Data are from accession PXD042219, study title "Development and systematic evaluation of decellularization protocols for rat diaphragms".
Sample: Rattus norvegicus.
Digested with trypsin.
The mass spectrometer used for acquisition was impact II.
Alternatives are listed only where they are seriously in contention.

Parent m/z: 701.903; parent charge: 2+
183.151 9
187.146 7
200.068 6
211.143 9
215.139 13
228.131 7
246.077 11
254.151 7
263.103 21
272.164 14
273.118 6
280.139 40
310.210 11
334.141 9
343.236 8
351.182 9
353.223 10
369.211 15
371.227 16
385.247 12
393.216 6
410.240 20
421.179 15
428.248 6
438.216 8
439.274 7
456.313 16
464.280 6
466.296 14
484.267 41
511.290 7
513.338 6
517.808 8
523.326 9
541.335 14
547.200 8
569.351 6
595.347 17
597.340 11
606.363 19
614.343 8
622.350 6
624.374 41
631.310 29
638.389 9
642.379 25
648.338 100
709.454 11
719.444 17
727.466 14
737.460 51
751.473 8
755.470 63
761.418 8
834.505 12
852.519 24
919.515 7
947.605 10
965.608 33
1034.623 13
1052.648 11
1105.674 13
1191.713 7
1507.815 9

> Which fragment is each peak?
648.338,y6
761.418,y7 +L
215.139,b2 +LT
385.247,b4 +LG
541.335,b6 +VG
642.379,b7 +T
755.470,b8 +L
852.519,b9 +P
965.608,b10 +L
1052.648,b11 +S
263.103,y2-NH3
334.141,y3-NH3
421.179,y4-NH3
631.310,y6-NH3
310.210,b3-H2O
466.296,b5-H2O
523.326,b6-H2O
624.374,b7-H2O
737.460,b8-H2O
834.505,b9-H2O
947.605,b10-H2O
1034.623,b11-H2O
1105.674,b12-H2O
187.146,a2
513.338,a6
183.151,internal LP-CO
211.143,internal LP
273.118,internal SAN
371.227,internal TLGV

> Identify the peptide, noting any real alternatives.
LTLGVGTLPLSANF (99%)

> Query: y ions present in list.
y6 and y7.